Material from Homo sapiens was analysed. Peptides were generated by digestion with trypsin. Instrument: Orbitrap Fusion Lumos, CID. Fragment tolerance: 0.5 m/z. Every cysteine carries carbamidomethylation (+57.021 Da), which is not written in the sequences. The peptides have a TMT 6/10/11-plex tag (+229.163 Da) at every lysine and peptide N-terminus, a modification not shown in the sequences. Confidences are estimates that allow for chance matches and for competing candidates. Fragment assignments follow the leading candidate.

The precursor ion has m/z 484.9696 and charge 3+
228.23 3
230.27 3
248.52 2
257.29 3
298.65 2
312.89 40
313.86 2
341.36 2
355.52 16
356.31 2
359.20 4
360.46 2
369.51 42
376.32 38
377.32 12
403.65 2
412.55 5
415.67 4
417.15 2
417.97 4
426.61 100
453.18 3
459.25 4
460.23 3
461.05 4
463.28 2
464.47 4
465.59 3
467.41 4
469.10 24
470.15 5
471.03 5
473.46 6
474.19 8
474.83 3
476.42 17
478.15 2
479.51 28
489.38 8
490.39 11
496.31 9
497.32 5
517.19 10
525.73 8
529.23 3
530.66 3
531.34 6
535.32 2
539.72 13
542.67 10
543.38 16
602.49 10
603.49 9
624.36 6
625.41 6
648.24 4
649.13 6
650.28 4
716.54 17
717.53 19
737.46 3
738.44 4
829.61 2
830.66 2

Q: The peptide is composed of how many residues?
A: It has 8 residues.

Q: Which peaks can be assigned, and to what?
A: 312.89 b_3^2, 359.20 b_1, 369.51 b_4^2, 376.32 y_1, 377.32 y_1 M+1, 426.61 b_5^2, 479.51 y_6^2, 489.38 y_2, 496.31 b_2, 539.72 b_7^2 or y_7-17^2, 602.49 y_3, 624.36 b_3, 716.54 y_4, 737.46 b_4, 829.61 y_5

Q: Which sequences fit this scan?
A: EHQINLIK
P(correct): 0.99

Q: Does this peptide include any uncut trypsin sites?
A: Zero.

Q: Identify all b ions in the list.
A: b1, b2, b3, b4 and b5.

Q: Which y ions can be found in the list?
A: y1, y2, y3, y4, y5 and y6.

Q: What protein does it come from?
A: Small ribosomal subunit protein eS12 (RPS12, P25398), residues 71 to 78.